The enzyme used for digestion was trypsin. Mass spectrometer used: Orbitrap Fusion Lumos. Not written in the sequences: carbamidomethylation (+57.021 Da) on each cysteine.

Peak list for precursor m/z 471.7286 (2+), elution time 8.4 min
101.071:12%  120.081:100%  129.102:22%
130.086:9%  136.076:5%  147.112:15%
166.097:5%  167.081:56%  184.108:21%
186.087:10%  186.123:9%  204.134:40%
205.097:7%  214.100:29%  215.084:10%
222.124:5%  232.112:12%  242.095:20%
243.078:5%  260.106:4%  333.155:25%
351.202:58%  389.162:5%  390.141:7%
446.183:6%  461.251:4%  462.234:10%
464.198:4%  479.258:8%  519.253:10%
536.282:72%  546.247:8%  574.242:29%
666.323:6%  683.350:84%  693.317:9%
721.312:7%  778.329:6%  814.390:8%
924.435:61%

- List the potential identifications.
  QMFGQFGK
Estimated confidence: high
Competing matches: none in contention

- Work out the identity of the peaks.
  a_1	101.071
immonium F	120.081
y_1-H2O	129.102
y_1-NH3	130.086
y_1	147.112
internal GQ	186.087
y_2-H2O	186.123
y_2	204.134
internal FG	205.097
a_2	232.112
b_2-H2O	242.095
b_2-NH3	243.078
b_2	260.106
internal FGQ	333.155
y_3	351.202
b_3-H2O	389.162
b_4-H2O	446.183
y_4-H2O	461.251
y_4-NH3	462.234
b_4	464.198
y_4	479.258
y_5-NH3	519.253
y_5	536.282
b_5-H2O	574.242
y_6-NH3	666.323
y_6	683.350
b_6-H2O	721.312
b_7-H2O	778.329
y_7	814.390

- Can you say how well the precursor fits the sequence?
  The m/z should be 471.7287 in theory, so the error is -0.3 ppm.

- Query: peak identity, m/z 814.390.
  The ion y_7 accounts for m/z 814.390: the last 7 residues (MFGQFGK), charge 1+.

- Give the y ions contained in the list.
  y1, y2, y3, y4, y5, y6 and y7.

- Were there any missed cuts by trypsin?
  Missed sites: 0.